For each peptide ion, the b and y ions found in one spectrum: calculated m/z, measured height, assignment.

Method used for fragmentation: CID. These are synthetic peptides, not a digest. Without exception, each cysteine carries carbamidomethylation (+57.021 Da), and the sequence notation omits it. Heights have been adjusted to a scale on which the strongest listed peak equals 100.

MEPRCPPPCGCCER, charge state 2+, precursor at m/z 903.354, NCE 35
304.162 1 y(2)
358.143 1 b(3)
464.192 1 y(3)
469.668 1 y(7)^2
483.220 1 b(8)^2
514.244 4 b(4)
518.194 1 y(8)^2
563.236 1 b(9)^2
566.720 1 y(9)^2
624.223 1 y(4)
646.736 3 y(10)^2
671.762 1 b(11)^2
674.275 4 b(5)
681.244 2 y(5)
771.328 1 b(6)
773.312 100 y(12)^2
816.298 1 b(13)^2
837.834 1 y(13)^2
841.275 4 y(6)
868.380 2 b(7)
938.328 2 y(7)
965.433 1 b(8)
1035.380 3 y(8)
1125.464 1 b(9)
1132.433 21 y(9)
1182.485 1 b(10)
1292.464 6 y(10)
1342.516 1 b(11)
1631.589 2 b(13)

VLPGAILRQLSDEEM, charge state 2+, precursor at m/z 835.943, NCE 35
279.101 2 y(2)
310.213 1 b(3)
367.234 1 b(4)
408.144 3 y(3)
438.271 2 b(5)
474.803 1 b(9)^2
504.227 1 y(8)^2
523.170 4 y(4)
531.345 1 b(10)^2
551.355 4 b(6)
574.861 2 b(11)^2
610.202 14 y(5)
617.311 1 y(10)^2
632.375 4 b(12)^2
664.439 6 b(7)
681.340 1 y(12)^2
696.896 16 b(13)^2
723.287 4 y(6)
729.867 100 y(13)^2
761.417 66 b(14)^2
786.409 2 y(14)^2
820.540 8 b(8)
851.345 4 y(7)
948.599 7 b(9)
1007.446 8 y(8)
1061.683 54 b(10)
1120.530 5 y(9)
1148.715 17 b(11)
1233.614 3 y(10)
1263.742 12 b(12)
1304.651 1 y(11)
1361.673 1 y(12)
1392.785 12 b(13)
1458.726 4 y(13)
1521.827 1 b(14)
1571.810 1 y(14)

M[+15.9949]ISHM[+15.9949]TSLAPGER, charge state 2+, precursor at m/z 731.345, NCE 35
261.127 4 b(2)
304.162 2 y(2)
348.159 5 b(3)
361.183 3 y(3)
365.198 3 y(7)^2
410.670 2 b(7)^2
458.236 100 y(4)
467.212 3 b(8)^2
485.218 11 b(4)
489.240 3 y(9)^2
529.273 36 y(5)
551.257 4 b(10)^2
557.769 17 y(10)^2
601.285 42 y(11)^2
632.253 16 b(5)
642.357 25 y(6)
644.289 8 b(12)^2
657.827 17 y(12)^2
820.333 8 b(7)
830.437 28 y(8)
933.417 15 b(8)
977.472 28 y(9)
1004.454 54 b(9)
1101.507 2 b(10)
1114.531 11 y(10)
1158.528 2 b(11)
1201.563 15 y(11)
1287.571 4 b(12)
1314.647 11 y(12)

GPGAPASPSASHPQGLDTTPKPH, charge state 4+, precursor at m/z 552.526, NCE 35
155.081 1 b(2)
156.077 1 y(1)
160.097 1 y(4)^3
191.116 1 y(3)^2
193.780 2 y(5)^3
212.103 12 b(3)
227.462 1 y(6)^3
239.642 7 y(4)^2
253.130 8 y(2)
265.805 1 y(7)^3
283.140 100 b(4)
290.166 2 y(5)^2
303.499 1 y(8)^3
340.690 22 y(6)^2
365.193 1 y(10)^3
380.193 3 b(5)
381.224 2 y(3)
397.544 4 y(11)^3
398.203 2 y(7)^2
443.230 1 y(12)^3
451.230 5 b(6)
478.277 45 y(4)
483.256 2 y(9)^2
495.920 2 y(14)^3
509.241 9 b(12)^2
524.930 2 y(15)^3
538.262 19 b(7)
557.281 6 y(16)^3
557.767 6 b(13)^2
579.325 3 y(5)
586.292 34 y(17)^3
595.812 29 y(11)^2
621.797 14 b(14)^2
650.307 2 b(15)^2
652.325 1 b(21)^3
666.001 19 y(20)^3
680.373 6 y(6)
685.008 27 y(21)^3
706.849 3 b(16)^2
707.857 8 y(13)^2
717.359 2 y(22)^3
722.347 1 b(9)
743.376 3 y(14)^2
764.363 64 b(17)^2
786.892 5 y(15)^2
793.384 1 b(10)
795.400 3 y(7)
814.887 11 b(18)^2
835.418 61 y(16)^2
878.934 56 y(17)^2
880.416 18 b(11)
908.484 1 y(8)
913.937 1 b(20)^2
914.453 9 y(18)^2
962.979 2 y(19)^2
965.505 1 y(9)
998.498 1 y(20)^2
1017.475 1 b(12)
1093.564 1 y(10)
1190.616 1 y(11)
1327.675 1 y(12)
1485.745 1 y(14)

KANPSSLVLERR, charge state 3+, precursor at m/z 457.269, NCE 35
157.595 1 b(3)^2
166.114 32 y(2)^2
175.119 9 y(1)
200.139 3 b(2)
206.121 1 b(4)^2
230.635 1 y(3)^2
249.637 1 b(5)^2
287.177 4 y(4)^2
293.153 1 b(6)^2
314.182 3 b(3)
331.220 10 y(2)
336.711 3 y(5)^2
349.695 1 b(7)^2
393.253 1 y(6)^2
399.229 1 b(8)^2
411.235 1 b(4)
436.769 3 y(7)^2
460.263 1 y(3)
480.285 4 y(8)^2
498.267 1 b(5)
520.293 5 b(10)^2
528.812 69 y(9)^2
573.347 4 y(4)
585.833 100 y(10)^2
598.343 11 b(11)^2
672.415 1 y(5)
698.383 5 b(7)
785.499 1 y(6)
797.452 2 b(8)
872.531 1 y(7)
910.536 1 b(9)
959.563 1 y(8)
1039.578 8 b(10)
1056.616 1 y(9)

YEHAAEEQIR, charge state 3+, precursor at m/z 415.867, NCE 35
144.605 1 y(2)^2
175.119 70 y(1)
208.634 10 y(3)^2
215.590 1 b(3)^2
251.108 5 b(4)^2
273.156 62 y(4)^2
286.627 33 b(5)^2
288.203 99 y(2)
293.113 8 b(2)
337.677 45 y(5)^2
351.148 58 b(6)^2
373.196 6 y(6)^2
408.714 1 y(7)^2
415.669 1 b(7)^2
416.262 2 y(3)
430.172 15 b(3)
477.244 23 y(8)^2
479.699 24 b(8)^2
501.209 17 b(4)
536.241 3 b(9)^2
541.765 22 y(9)^2
545.304 100 y(4)
572.246 47 b(5)
674.347 31 y(5)
701.289 42 b(6)
745.384 2 y(6)
816.421 1 y(7)
830.332 11 b(7)
958.390 5 b(8)

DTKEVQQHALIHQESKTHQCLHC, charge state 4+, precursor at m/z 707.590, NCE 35
215.099 1 y(3)^2
217.082 2 b(2)
285.451 1 y(6)^3
287.148 1 b(5)^2
295.115 1 y(4)^2
316.107 15 y(2)
319.134 1 y(7)^3
345.177 4 b(3)
346.505 1 b(9)^3
351.177 2 b(6)^2
359.144 4 y(5)^2
361.832 1 y(8)^3
384.200 1 b(10)^3
415.206 1 b(7)^2
427.673 11 y(6)^2
429.191 7 y(3)
467.581 4 b(12)^3
474.219 15 b(4)
476.543 2 y(11)^3
478.197 13 y(7)^2
483.736 11 b(8)^2
510.267 8 b(13)^3
519.254 25 b(9)^2
522.230 25 y(12)^3
542.245 3 y(8)^2
553.281 10 b(14)^3
573.288 12 b(5)
575.796 19 b(10)^2
582.292 5 b(15)^3
585.761 41 y(9)^2
589.222 15 y(4)
621.298 30 y(15)^3
624.990 21 b(16)^3
632.338 21 b(11)^2
650.282 25 y(10)^2
658.673 23 b(17)^3
700.868 2 b(12)^2
701.346 2 b(6)
709.671 2 y(17)^3
714.311 10 y(11)^2
717.281 11 y(5)
747.045 49 b(19)^3
752.357 10 y(18)^3
764.897 20 b(13)^2
782.841 75 y(12)^2
785.380 65 y(19)^3
800.389 16 b(20)^3
829.405 81 b(7)
829.418 81 b(14)^2
838.084 43 b(21)^3
839.383 35 y(13)^2
854.340 22 y(6)
871.092 43 y(21)^3
872.934 11 b(15)^2
883.770 100 b(22)^3
895.925 65 y(14)^2
904.775 2 y(22)^3
931.443 59 y(15)^2
936.982 20 b(16)^2
955.387 20 y(7)
966.464 10 b(8)
987.506 2 b(17)^2
999.973 22 y(16)^2
1037.501 4 b(9)
1056.035 8 b(18)^2
1064.002 4 y(17)^2
1083.482 3 y(8)
1120.064 4 b(19)^2
1150.585 5 b(10)
1170.514 10 y(9)
1177.566 1 y(19)^2
1263.669 7 b(11)
1299.557 2 y(10)
1325.151 1 b(22)^2
1356.658 1 y(22)^2
1400.728 1 b(12)
1427.615 1 y(11)
1528.787 1 b(13)
1657.829 1 b(14)
1677.758 1 y(13)

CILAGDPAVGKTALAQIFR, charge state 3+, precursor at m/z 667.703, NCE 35
218.139 1 y(3)^2
274.122 9 b(2)
282.169 1 y(4)^2
322.187 1 y(2)
374.229 1 y(6)^2
387.206 7 b(3)
435.271 1 y(3)
458.243 4 b(4)
460.272 1 y(8)^2
515.265 1 b(5)
524.319 1 y(9)^2
552.830 2 y(10)^2
563.330 2 y(4)
592.311 1 b(12)^2
602.364 2 y(11)^2
627.829 1 b(13)^2
630.292 4 b(6)
634.367 3 y(5)
684.371 1 b(14)^2
686.409 25 y(13)^2
727.344 1 b(7)
743.922 2 y(14)^2
747.451 3 y(6)
772.433 37 y(15)^2
783.919 1 b(16)^2
798.381 1 b(8)
807.952 42 y(16)^2
818.488 2 y(7)
840.461 1 b(17)^2
864.494 100 y(17)^2
897.450 1 b(9)
913.995 1 b(18)^2
919.536 2 y(8)
921.036 1 y(18)^2
954.471 1 b(10)
1047.631 1 y(9)
1082.566 1 b(11)
1104.652 1 y(10)
1183.614 1 b(12)
1203.721 1 y(11)
1254.651 1 b(13)
1274.758 1 y(12)
1367.735 1 b(14)
1371.811 1 y(13)
1438.772 1 b(15)
1486.838 1 y(14)
1566.831 1 b(16)
1614.896 1 y(16)

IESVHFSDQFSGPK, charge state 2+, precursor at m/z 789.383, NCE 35
243.134 3 b(2)
244.166 1 y(2)
301.187 3 y(3)
330.166 4 b(3)
388.219 5 y(4)
429.234 1 b(4)
433.206 1 y(8)^2
458.214 1 b(8)^2
506.740 1 y(9)^2
522.243 1 b(9)^2
535.287 5 y(5)
566.293 27 b(5)
575.270 61 y(10)^2
624.804 9 y(11)^2
639.293 1 b(11)^2
663.346 25 y(6)
667.804 3 b(12)^2
668.320 54 y(12)^2
713.362 22 b(6)
716.331 1 b(13)^2
732.841 10 y(13)^2
778.373 10 y(7)
800.394 2 b(7)
865.405 73 y(8)
915.421 22 b(8)
1012.473 100 y(9)
1043.479 4 b(9)
1149.532 64 y(10)
1190.548 5 b(10)
1248.601 3 y(11)
1277.580 3 b(11)
1334.601 4 b(12)
1335.633 10 y(12)
1431.654 1 b(13)
1464.675 1 y(13)

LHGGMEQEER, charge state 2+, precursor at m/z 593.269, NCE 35
175.119 1 y(1)
251.150 39 b(2)
304.162 9 y(2)
308.172 5 b(3)
313.142 1 b(6)^2
365.193 1 b(4)
433.204 1 y(3)
439.687 1 y(7)^2
468.198 2 y(8)^2
496.234 4 b(5)
506.214 2 b(9)^2
536.727 57 y(9)^2
625.276 3 b(6)
690.305 6 y(5)
753.335 3 b(7)
821.346 2 y(6)
878.367 10 y(7)
882.377 8 b(8)
935.389 100 y(8)
1011.420 3 b(9)
1072.448 1 y(9)